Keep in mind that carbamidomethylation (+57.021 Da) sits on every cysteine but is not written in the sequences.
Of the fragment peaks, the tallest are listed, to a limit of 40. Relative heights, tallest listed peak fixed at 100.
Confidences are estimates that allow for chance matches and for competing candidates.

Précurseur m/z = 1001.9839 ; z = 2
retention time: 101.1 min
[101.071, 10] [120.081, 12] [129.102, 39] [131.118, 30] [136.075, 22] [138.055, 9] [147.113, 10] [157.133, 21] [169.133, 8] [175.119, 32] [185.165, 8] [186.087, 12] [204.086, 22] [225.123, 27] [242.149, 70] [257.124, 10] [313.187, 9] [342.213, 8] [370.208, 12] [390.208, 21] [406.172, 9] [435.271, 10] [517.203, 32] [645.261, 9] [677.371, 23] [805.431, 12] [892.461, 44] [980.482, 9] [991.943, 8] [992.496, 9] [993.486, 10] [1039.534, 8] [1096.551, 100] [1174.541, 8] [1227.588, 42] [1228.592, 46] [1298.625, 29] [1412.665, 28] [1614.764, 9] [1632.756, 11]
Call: LQQGYNAMGFSQGGQFLR via the M+1 peak
Conf.: 90%
Molecular formula: C88H132N26O26S
Theoretical neutral mass: 2000.9527 Da
Protein match: Palmitoyl-protein thioesterase 1 (PPT1, P50897)
Location: 105-122
Organism: Homo sapiens
Precursor neutral mass: 2001.953 Da (M+1 peak)
Fragment assignments: imm. Q 101.071 | imm. F 120.081 | imm. Y 136.075 | y1 175.119 | QG internal 186.087 | b2-NH3 225.123 | b2 242.149 | QQ internal 257.124 | a3 342.213 | b3 370.208 | GYNA internal 406.172 | y3 435.271 | y6 677.371 | y7 805.431 | y8 892.461 | y9 1039.534 | y10 1096.551 | y11 1227.588 | y11 isotope 1228.592 | y12 1298.625 | y13 1412.665 | y15 1632.756

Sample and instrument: Sample source (organism): Homo sapiens. Sample conditions: method: strong cation exchange fractionation; extract: strong cation exchange peptide fraction; fraction: SCX fraction 5. For digestion, trypsin was used. Fragmented using HCD.